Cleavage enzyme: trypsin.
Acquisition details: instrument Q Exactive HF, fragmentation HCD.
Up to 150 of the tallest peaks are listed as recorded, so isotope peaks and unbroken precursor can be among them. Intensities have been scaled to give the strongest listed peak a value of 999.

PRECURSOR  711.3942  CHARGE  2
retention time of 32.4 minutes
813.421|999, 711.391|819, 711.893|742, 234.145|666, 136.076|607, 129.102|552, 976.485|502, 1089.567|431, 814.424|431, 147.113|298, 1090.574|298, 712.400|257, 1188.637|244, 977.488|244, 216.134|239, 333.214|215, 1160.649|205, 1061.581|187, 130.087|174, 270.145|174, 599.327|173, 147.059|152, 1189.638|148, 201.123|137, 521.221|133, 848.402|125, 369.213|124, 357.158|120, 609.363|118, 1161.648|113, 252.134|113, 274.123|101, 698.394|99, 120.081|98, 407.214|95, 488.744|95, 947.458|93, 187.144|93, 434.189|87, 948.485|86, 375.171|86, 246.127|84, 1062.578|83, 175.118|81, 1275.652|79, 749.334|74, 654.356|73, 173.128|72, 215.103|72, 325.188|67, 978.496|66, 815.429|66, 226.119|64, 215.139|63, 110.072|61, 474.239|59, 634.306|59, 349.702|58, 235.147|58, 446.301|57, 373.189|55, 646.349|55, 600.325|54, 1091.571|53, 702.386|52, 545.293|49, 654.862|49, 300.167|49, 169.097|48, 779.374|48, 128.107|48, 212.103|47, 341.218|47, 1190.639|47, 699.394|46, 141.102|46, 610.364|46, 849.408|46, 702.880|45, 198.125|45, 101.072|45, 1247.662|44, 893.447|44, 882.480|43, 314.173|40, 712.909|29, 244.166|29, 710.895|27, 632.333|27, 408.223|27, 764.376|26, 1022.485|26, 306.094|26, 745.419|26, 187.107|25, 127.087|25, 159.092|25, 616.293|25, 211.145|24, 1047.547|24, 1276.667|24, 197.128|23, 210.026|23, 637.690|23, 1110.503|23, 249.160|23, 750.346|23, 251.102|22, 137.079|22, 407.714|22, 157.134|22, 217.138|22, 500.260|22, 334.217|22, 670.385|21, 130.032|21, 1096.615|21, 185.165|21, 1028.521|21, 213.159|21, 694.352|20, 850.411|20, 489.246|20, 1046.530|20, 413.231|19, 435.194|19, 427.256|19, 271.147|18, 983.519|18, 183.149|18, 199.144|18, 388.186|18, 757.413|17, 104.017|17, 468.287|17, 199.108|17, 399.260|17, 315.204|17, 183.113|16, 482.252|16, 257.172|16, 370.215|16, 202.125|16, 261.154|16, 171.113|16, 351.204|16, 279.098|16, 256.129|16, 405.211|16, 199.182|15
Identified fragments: 147.113 is y1, 234.145 is y2, 333.214 is y3, 446.301 is y4, 609.363 is y5, 413.231 is b3, 500.260 is b4, 599.327 is b5, 698.394 is b6, 349.702 is b6^2, 813.421 is b7, 407.214 is b7^2, 976.485 is b8, 488.744 is b8^2, 1089.567 is b9, 545.293 is b9^2, 1188.637 is b10, 129.102 is y1-H2O, 130.087 is y1-NH3, 216.134 is y2-H2O, 315.204 is y3-H2O, 482.252 is b4-H2O, 257.172 is a2, 948.485 is a8, 1061.581 is a9, 1160.649 is a10, 702.386 is precursor-H2O^2, 711.391 is precursor^2, 169.097 is int(SV-H2O), 185.165 is int(LV-CO), 187.107 is int(SV), 199.144 is int(VV), 213.159 is int(LV), 215.103 is int(VD), 251.102 is int(DY-CO), 279.098 is int(DY), 314.173 is int(VVD), 101.072 is Q immonium, 136.076 is Y immonium, 137.079 is Y immonium+i, 217.138 is y2-H2O+i, 235.147 is y2+i, 334.217 is y3+i, 407.714 is b7^2+i, 489.246 is b8^2+i, 600.325 is b5+i, 610.364 is y5+i, 699.394 is b6+i, 711.893 is precursor^2+i, 712.400 is precursor^2+2i, 814.424 is b7+i, 815.429 is b7+2i, 977.488 is b8+i, 978.496 is b8+2i, 1062.578 is a9+i, 1090.574 is b9+i, 1091.571 is b9+2i, 1161.648 is a10+i, 1189.638 is b10+i, 1190.639 is b10+2i
Top candidate: [Carbamidomethyl]-RAQSVVDYLVSK
Est. probability: 0.25
Not ruled out: none of these (confidence 0.75)